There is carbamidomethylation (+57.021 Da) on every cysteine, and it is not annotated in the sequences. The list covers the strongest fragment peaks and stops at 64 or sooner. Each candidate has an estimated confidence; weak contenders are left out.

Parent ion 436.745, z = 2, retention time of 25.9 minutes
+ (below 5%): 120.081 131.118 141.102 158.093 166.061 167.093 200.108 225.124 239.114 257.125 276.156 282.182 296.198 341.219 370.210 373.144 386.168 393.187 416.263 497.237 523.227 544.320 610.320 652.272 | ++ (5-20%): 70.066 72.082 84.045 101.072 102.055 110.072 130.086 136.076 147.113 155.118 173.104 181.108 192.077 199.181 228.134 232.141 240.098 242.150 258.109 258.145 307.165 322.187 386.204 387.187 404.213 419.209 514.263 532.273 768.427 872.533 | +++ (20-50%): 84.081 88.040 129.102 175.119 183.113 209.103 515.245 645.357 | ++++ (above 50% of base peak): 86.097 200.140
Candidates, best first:
1. NLLQQEK | 0.99
PTMs: none
Chemical formula: C37H65N11O13
Calculated mass: 871.4763 Da
Intensity explained: 60%
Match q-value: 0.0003
Fragment annotation:
mz,ion
147.11,y1
276.16,y2
404.21,y3
532.27,y4
645.36,y5
228.13,b2
341.22,b3
129.10,y1-H2O
130.09,y1-NH3
258.15,y2-H2O
386.20,y3-H2O
387.19,y3-NH3
514.26,y4-H2O
515.25,y4-NH3
200.14,a2
240.10,internal-QE-H2O
242.15,internal-LQ
257.13,internal-QQ
258.11,internal-QE
370.21,internal-LQQ
386.17,internal-QQE
84.05,immonium E-H2O
84.08,immonium K-NH3
86.10,immonium L/I
101.07,immonium Q
102.06,immonium E
Probable co-eluting peptide: HAANEELQLQR (3+, m/z 436.89): y1 175.12, b2 209.10, y3 416.26, b5 523.23, y4 544.32, b6 652.27

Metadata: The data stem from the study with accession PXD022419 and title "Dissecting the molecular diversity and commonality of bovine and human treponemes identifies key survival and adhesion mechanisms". Conditions of this sample: organism: Treponema phagedenis; material: cell pellet. The peptides result from digestion with trypsin. Instrument for these spectra: Q Exactive.